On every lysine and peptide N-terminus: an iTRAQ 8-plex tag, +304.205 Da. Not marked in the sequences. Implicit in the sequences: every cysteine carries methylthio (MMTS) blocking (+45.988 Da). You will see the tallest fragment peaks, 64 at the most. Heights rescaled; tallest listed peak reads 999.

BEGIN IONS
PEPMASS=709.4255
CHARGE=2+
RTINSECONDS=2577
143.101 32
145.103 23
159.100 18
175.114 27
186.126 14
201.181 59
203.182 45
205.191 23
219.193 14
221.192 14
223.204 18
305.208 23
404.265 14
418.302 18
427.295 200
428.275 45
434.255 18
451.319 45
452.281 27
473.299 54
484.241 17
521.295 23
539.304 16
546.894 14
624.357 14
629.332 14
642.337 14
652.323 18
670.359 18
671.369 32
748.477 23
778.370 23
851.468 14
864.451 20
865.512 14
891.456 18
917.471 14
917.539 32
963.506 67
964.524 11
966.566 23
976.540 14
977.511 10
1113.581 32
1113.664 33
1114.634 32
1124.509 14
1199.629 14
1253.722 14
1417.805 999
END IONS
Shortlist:
1. FSMPSLK | 0.90
Calculated monoisotopic mass: 1416.8260 Da | Error: +7.3 ppm | Explained intensity: 8% | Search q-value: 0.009 | From protein: Neuroblast differentiation-associated protein AHNAK (AHNAK, Q09666) | Species: Homo sapiens | Order not fixed by the main ion series: P4-L6
Peak identities:
451.319,y1
452.281,b1
521.295,b2-18
539.304,b2
670.359,b3
748.477,y4
966.566,y6

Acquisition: Derived from Homo sapiens. Recorded for this sample: strain: Calu-3; material: cells. The protease used was trypsin. Spectra were acquired on TripleTOF 5600.